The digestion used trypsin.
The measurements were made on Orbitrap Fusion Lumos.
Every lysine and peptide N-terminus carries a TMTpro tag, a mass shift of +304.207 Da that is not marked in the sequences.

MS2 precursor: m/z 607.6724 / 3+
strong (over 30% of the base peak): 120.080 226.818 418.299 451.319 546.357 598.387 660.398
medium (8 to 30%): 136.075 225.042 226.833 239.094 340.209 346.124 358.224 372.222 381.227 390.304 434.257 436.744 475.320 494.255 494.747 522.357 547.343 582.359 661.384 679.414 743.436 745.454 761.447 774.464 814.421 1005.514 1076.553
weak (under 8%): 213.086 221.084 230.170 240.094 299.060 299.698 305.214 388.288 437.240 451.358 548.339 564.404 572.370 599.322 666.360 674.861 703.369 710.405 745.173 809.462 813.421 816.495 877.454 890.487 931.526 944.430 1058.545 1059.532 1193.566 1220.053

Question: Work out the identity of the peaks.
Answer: F immonium at 120.08; y2^2+ at 299.70; cleaved tag at 305.21; int. TED at 346.12; a1 at 390.30; b1 at 418.30; y1 at 451.32; b2 at 475.32; b3 at 546.36; y2 at 598.39; b4 at 660.40; b5-18 at 743.44; y3 at 745.45; b5 at 761.45; y4 at 816.50; b6 at 890.49; y5 at 931.53; b7 at 1005.51; b8-18 at 1058.55; b8-17 at 1059.53; b8 at 1076.55

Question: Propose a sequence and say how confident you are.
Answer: IGANTEDAFFK (prob. 99%)

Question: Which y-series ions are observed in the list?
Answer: y1, y2, y3, y4 and y5.